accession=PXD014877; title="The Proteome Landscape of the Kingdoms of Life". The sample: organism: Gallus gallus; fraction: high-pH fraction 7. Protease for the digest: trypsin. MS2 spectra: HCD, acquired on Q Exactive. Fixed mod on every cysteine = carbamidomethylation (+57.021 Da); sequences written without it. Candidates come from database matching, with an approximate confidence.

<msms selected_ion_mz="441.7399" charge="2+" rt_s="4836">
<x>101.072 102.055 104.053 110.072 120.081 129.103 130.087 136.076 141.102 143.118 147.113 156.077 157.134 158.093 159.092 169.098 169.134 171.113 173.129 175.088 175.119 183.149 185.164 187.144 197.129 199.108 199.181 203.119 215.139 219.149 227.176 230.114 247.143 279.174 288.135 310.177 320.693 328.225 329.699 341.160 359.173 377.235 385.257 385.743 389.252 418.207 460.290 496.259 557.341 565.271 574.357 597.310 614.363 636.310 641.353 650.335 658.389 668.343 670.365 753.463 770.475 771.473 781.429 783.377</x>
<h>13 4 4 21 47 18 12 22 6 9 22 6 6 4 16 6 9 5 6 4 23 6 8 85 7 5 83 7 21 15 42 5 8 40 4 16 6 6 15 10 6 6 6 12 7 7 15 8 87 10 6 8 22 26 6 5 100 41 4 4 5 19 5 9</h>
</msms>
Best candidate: TLATWYK
Assignment confidence: 98%
Other possibilities: n/a
Precursor error: +0.6 ppm
Explained intensity: 28%
Peptide ends: one end was not made by the enzyme
Residues the ladder does not order: none
Fragment assignments: [(129.10, "y1-H2O"), (130.09, "y1-NH3"), (136.08, "immonium Y"), (147.11, "y1"), (159.09, "immonium W"), (187.14, "a2"), (197.13, "b2-H2O"), (215.14, "b2"), (310.18, "y2"), (341.16, "int(ATW-H2O)"), (359.17, "int(ATW)"), (496.26, "y3"), (597.31, "y4"), (650.34, "y5-H2O"), (668.34, "y5"), (781.43, "y6")]